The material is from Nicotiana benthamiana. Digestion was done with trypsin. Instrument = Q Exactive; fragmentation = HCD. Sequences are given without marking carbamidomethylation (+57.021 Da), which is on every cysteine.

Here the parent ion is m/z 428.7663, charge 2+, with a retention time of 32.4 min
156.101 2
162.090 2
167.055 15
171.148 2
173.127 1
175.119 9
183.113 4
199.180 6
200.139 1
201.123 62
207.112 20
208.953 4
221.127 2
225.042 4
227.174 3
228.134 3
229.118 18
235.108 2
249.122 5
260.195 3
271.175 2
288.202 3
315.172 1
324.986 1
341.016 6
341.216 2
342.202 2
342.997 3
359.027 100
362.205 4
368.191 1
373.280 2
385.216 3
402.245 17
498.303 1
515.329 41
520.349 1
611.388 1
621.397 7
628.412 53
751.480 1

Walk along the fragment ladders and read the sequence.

The precursor has m/z 428.7663 and charge 2+, which gives a neutral mass of 855.518 Da.

The y-ion series, read from the C-terminus, with a start of 19.018 (water plus a proton):
y1 175.119: +156.101 = R
y2 288.202: +113.083 = L/I
y3 402.245: +114.043 = N
y4 515.329: +113.084 = L/I
y5 628.412: +113.083 = L/I
From the end of the y ladder to the whole peptide (MH+): 228.11 = possibly D + L/I, or E + V

The b series is read from the N-terminus and starts from a proton (1.007):
b2 229.118: +228.111 = possibly D + L/I, or E + V, or M + P
b3 342.202: +113.084 = L/I

From these steps alone: [gap 228.111]LLNLR. Read L as L or I.

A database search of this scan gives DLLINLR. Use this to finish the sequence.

DL accounts for the 228.111 gap (calc. 228.111).
The peptide's calculated mass is 855.518 Da.

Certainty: very likely, 95%
Assignments: 175.119 y1, 199.180 internal LL-28, 200.139 internal IN-28, 201.123 a2, 227.174 internal LL, 228.134 internal IN, 229.118 b2, 271.175 y2-17, 288.202 y2, 341.216 internal LIN, 342.202 b3, 385.216 y3-17, 402.245 y3, 498.303 y4-17, 515.329 y4, 611.388 y5-17, 628.412 y5